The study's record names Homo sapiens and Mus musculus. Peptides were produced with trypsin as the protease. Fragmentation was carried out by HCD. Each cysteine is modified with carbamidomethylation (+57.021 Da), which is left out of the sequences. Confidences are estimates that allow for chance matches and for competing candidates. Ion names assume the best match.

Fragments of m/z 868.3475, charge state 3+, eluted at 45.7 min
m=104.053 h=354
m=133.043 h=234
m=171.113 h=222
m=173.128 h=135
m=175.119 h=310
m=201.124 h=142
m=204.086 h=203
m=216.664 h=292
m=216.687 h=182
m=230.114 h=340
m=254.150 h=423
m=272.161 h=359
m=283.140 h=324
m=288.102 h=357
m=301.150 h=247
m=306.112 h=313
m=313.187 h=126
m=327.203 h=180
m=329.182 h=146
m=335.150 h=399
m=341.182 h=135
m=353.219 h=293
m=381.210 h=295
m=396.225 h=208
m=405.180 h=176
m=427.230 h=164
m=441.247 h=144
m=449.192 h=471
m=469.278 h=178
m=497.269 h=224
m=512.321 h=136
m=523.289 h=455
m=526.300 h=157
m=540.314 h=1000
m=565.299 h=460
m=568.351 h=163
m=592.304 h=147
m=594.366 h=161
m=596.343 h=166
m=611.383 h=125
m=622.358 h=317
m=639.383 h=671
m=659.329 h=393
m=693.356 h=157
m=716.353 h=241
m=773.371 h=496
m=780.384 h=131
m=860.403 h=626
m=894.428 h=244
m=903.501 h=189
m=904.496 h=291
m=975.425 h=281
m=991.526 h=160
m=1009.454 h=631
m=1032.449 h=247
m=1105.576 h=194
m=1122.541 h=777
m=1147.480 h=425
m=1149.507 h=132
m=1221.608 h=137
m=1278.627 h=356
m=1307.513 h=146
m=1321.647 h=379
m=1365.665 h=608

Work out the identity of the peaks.
y1: 175.119
y2: 335.150
y3: 449.192
y5: 659.329
y6: 716.353
y7: 773.371
y8: 860.403
y9: 975.425
y10: 1032.449
y11: 1147.480
y12: 1307.513
b3: 306.112
b4: 405.180
b3-H2O: 288.102
imm M: 104.053
imm C(cam): 133.043

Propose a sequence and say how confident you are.
SSMVCAGGDGVTSSCN[Deamidated]GDSGGPLNCR
Confidence: 0.99
Runners-up: none

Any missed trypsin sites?
None.